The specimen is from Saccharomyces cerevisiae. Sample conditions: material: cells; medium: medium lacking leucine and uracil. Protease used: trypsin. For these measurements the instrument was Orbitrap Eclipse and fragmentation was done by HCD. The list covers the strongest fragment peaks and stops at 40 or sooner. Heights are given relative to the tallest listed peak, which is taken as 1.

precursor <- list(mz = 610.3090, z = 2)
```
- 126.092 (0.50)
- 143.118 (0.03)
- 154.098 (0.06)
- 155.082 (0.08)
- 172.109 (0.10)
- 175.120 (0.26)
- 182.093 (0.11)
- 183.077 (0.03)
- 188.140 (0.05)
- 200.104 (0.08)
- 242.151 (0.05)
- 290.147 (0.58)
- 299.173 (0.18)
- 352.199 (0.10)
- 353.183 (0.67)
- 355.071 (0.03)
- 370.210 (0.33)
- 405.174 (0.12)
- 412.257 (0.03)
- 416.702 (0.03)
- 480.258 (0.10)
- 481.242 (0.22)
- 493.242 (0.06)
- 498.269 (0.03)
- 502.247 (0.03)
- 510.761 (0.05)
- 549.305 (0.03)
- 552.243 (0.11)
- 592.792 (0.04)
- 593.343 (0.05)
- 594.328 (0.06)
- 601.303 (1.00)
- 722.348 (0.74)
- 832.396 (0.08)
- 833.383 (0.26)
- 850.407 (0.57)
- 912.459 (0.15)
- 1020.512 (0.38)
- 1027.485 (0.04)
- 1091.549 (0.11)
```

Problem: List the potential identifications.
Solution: QAK[+42.0106]QLGFDDR [almost certain]

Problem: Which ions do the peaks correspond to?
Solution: 126.092: K(ac)-17 immonium; 143.118: K(ac) immonium; 172.109: a2; 175.120: y1; 182.093: b2-18; 183.077: b2-17; 200.104: b2; 242.151: internal AK[+42.0106]; 290.147: y2; 299.173: internal K[+42.0106]Q; 352.199: b3-18; 353.183: b3-17; 370.210: b3; 405.174: y3; 412.257: internal K[+42.0106]QL; 416.702: y7-18^2+; 480.258: b4-18; 481.242: b4-17; 498.269: b4; 502.247: y8-17^2+; 510.761: y8^2+; 552.243: y4; 593.343: b5-18; 594.328: b5-17; 601.303: parent-18^2+; 722.348: y6; 832.396: y7-18; 833.383: y7-17; 850.407: y7; 912.459: b8-18; 1020.512: y8; 1027.485: b9-18; 1091.549: y9

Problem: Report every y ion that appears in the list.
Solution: y1, y2, y3, y4, y6, y7, y8 and y9.

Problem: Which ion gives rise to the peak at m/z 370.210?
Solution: Peak m/z 370.210 -> b3: the first 3 residues (QAK), charge 1+.

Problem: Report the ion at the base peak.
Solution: The peak at m/z 601.303 belongs to parent-18^2+, i.e. the whole peptide after loss of water.

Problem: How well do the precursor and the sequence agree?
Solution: With a calculated m/z of 610.3069, the error comes to +3.4 ppm.